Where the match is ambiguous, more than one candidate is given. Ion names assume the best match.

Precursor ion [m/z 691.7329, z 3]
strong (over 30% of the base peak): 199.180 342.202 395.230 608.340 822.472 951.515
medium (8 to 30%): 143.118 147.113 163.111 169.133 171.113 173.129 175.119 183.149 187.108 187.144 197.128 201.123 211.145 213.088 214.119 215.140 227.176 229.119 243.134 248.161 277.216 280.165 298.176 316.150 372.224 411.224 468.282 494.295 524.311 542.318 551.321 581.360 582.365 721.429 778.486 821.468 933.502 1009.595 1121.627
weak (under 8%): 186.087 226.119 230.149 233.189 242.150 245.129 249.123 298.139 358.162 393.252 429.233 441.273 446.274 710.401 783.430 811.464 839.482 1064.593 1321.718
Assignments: 147.113 -> y1 +K, 248.161 -> y2 +T, 395.230 -> y3 +F, 494.295 -> y4 +V, 551.321 -> y5 +G, 608.340 -> y6 +G, 721.429 -> y7 +L, 822.472 -> y8 +T, 951.515 -> y9 +E, 1064.593 -> y10 +I, 1121.627 -> y11 +G, 227.176 -> b2 +LL, 342.202 -> b3 +D, 441.273 -> b4 +V, 542.318 -> b5 +T, 839.482 -> b8 +PLS, 1009.595 -> b10 +LG, 230.149 -> y2-18, 933.502 -> y9-18, 524.311 -> b5-18, 821.468 -> b8-18, 199.180 -> a2, 143.118 -> LG-28 internal, 171.113 -> LG internal, 173.129 -> VT-28 internal, 183.149 -> PL-28 internal, 187.144 -> TL-28 internal, 197.128 -> TL-18 internal, 201.123 -> VT internal, 211.145 -> PL internal, 214.119 -> GGV internal, 215.140 -> TL internal, 229.119 -> LD internal, 243.134 -> IE internal, 249.123 -> FT internal, 280.165 -> VTP-18 internal, 298.139 -> DVT-18 internal, 298.176 -> VTP internal, 316.150 -> DVT internal, 429.233 -> LDVT internal, 468.282 -> PLSLG internal
Peptide call: LLDVTPLSLGIETLGGVFTK
How sure: 99%
Modified residues: none | Monoisotopic mass: 2072.1769 Da | Matched intensity: 77% | Precursor neutral mass: 2072.177 Da | Stretches of unproven order: P6-S8

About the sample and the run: The sample was taken from Homo sapiens. Recorded for this sample: material: cell line; strain: COV318. The fragmentation method was HCD.